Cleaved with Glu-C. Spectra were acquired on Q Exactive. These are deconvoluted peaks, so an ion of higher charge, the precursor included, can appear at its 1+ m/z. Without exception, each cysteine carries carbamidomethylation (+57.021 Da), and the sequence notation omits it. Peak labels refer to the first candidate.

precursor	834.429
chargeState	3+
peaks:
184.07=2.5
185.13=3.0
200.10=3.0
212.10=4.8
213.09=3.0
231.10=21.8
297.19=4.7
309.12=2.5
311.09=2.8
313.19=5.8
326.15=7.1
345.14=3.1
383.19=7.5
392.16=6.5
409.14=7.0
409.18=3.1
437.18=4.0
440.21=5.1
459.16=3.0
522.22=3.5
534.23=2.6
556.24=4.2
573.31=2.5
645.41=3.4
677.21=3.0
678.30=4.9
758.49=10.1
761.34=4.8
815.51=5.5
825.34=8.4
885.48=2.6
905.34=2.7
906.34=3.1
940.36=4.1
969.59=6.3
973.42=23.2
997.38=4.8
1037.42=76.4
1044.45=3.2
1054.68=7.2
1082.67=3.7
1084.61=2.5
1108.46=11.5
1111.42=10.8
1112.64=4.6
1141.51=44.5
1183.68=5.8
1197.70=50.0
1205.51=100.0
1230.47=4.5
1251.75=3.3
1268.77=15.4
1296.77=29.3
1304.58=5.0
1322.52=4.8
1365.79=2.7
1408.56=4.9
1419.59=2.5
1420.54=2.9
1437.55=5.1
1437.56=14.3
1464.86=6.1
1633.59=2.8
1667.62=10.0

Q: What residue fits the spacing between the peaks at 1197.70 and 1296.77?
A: The gap comes to 99.07. The residue that fits is valine (V), residue mass 99.07.

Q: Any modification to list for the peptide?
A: Yes, the peptide carries oxidation on M18.

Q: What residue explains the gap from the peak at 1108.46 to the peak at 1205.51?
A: Delta = 97.05; match: proline (P) (residue mass 97.05).

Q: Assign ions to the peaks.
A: 678.30 = y6, 825.34 = y7 +M(+15.99), 940.36 = y8 +D, 1037.42 = y9 +P, 1108.46 = y10 +A, 1205.51 = y11 +P, 1304.58 = y12 +V, 185.13 = b2 +LA, 645.41 = b6, 758.49 = b7 +I, 815.51 = b8 +G, 969.59 = b10 +PG, 1082.67 = b11 +I, 1197.70 = b12 +D, 1296.77 = b13 +V, 1464.86 = b15 +PA, 761.34 = y7-CH4SO, 973.42 = y9-CH4SO, 1044.45 = y10-CH4SO, 1141.51 = y11-CH4SO, 1054.68 = a11, 1268.77 = a13, 212.10 = internal GPG, 213.09 = internal PD, 383.19 = internal PGID

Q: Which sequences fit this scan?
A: LAKKGFIGPGIDVPAPDM(+15.99)STGERE
Est. probability: 99%
Next best: none

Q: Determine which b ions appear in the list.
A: b2, b6, b7, b8, b10, b11, b12, b13 and b15.

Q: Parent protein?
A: Glutamate dehydrogenase 1, mitochondrial (GLUD1, P00367), residues 209 to 232.